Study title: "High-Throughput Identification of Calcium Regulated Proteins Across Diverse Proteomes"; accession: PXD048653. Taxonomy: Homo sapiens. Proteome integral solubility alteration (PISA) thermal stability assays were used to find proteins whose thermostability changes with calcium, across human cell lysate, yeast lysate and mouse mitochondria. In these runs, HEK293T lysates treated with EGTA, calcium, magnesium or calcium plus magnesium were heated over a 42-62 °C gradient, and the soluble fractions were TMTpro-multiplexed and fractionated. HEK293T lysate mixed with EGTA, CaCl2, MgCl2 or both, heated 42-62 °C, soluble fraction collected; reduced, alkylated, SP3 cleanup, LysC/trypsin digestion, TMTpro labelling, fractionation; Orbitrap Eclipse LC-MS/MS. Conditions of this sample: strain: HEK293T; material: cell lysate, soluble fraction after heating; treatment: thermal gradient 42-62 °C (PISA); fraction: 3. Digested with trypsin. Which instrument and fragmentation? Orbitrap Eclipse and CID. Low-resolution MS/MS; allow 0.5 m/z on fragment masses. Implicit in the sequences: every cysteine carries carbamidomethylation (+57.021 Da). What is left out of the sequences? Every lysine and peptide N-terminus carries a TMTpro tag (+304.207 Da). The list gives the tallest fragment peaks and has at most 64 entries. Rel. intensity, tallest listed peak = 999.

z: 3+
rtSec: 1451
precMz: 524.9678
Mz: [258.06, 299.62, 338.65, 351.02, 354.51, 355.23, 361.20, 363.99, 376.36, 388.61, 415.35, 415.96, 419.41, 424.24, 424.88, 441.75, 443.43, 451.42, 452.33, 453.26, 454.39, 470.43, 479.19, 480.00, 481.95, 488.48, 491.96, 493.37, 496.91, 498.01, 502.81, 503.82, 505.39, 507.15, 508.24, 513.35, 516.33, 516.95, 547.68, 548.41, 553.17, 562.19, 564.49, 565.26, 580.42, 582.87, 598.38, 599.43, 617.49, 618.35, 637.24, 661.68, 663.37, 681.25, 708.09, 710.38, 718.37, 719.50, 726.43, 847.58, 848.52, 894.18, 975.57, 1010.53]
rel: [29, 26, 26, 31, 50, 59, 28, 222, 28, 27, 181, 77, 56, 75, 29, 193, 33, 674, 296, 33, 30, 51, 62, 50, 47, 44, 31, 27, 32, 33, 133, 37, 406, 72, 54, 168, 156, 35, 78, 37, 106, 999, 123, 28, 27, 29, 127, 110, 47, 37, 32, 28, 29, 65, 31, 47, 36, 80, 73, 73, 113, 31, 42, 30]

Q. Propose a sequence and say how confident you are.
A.
* AQLTEQM[+15.9949]K [0.99]

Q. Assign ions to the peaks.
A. 363.99 [y3++]; 376.36 [b1+]; 415.35 [b5-H2O++]; 451.42 [y1+]; 553.17 [b7-H2O++]; 562.19 [b7++]; 598.38 [y2+]; 617.49 [b3+]; 718.37 [b4+]; 726.43 [y3+]; 847.58 [b5+]; 975.57 [b6+]

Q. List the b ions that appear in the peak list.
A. b1, b3, b4, b5, b6 and b7.

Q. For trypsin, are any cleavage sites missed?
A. No missed cleavages.